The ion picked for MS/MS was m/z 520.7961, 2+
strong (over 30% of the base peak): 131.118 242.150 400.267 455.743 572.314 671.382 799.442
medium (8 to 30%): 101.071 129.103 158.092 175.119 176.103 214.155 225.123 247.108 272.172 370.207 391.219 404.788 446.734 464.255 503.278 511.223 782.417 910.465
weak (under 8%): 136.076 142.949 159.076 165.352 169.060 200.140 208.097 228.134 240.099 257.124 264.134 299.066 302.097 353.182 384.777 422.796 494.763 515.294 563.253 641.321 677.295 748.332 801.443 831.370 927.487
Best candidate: LQQVGDKPR
Confidence in the match: high
Lower-ranked matches: -
Mods: none
Formula: C44H77N15O14
Precursor mass error: +0.2 ppm
Intensity explained: 74%
Bonds covered: 8 of 8
Residues the ladder does not order: none
Fragment assignments: {"y_1": 175.119, "y_2": 272.172, "y_3": 400.267, "y_4": 515.294, "y_5": 572.314, "y_6": 671.382, "y_7": 799.442, "y_8²⁺": 464.255, "b_2": 242.150, "b_3": 370.207, "b_6": 641.321, "y_1-NH3": 158.092, "y_7-NH3": 782.417, "y_7-H2O²⁺": 391.219, "y_8-NH3": 910.465, "y_8-NH3²⁺": 455.743, "b_2-NH3": 225.123, "b_3-NH3": 353.182, "a_2": 214.155, "int(QV-CO)": 200.140, "int(QV)": 228.134, "int(QQ)": 257.124, "imm. Q": 101.071}

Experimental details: Proteins were proteolysed with trypsin. Instrument | Q Exactive.